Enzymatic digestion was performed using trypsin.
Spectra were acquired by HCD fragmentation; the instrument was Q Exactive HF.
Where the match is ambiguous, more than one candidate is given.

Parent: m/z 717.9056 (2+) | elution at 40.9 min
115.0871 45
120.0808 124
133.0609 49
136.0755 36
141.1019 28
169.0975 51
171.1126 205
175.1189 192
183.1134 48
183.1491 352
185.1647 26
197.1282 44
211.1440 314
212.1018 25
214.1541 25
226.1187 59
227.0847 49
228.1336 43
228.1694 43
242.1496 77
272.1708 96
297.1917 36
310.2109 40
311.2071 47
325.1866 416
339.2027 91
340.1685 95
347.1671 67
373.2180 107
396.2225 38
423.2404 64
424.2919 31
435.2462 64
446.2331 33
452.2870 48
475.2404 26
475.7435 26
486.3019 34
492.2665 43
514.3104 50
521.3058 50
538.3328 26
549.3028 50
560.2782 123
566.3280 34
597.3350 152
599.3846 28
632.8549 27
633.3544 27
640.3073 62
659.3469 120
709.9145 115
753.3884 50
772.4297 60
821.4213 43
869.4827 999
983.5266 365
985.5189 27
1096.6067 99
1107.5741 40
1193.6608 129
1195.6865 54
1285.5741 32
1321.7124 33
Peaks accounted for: y1 at 175.1189, y3 at 347.1671, y4 at 446.2331, y5 at 560.2782, y6 at 659.3469, y7 at 772.4297, y8 at 869.4827, y8++ at 435.2462, y9 at 983.5266, y9++ at 492.2665, y10 at 1096.6067, y11 at 1193.6608, y11++ at 597.3350, y12++ at 632.8549, y13 at 1321.7124, b2 at 171.1126, b3 at 242.1496, b4 at 339.2027, b5 at 452.2870, b6 at 566.3280, b6-NH3 at 549.3028, a3 at 214.1541, a4 at 311.2071, a5 at 424.2919, a6 at 538.3328, internal-AP-CO at 141.1019, internal-AP at 169.0975, internal-PL-CO at 183.1491, internal-PL at 211.1440, internal-NP at 212.1018, internal-GAP at 226.1187, internal-LN at 228.1336, internal-PIV at 310.2109, internal-PLN at 325.1866, internal-APLN at 396.2225, y12++ isotope at 633.3544
Peptide: IGAPLNPIVNVGDR
Probability: 99%
Calculated monoisotopic mass: 1433.7991 Da
Error: -1.7 ppm
Intensity explained: 75%
Precursor neutral mass: 1433.797 Da
Peptide ends: one end was not made by the enzyme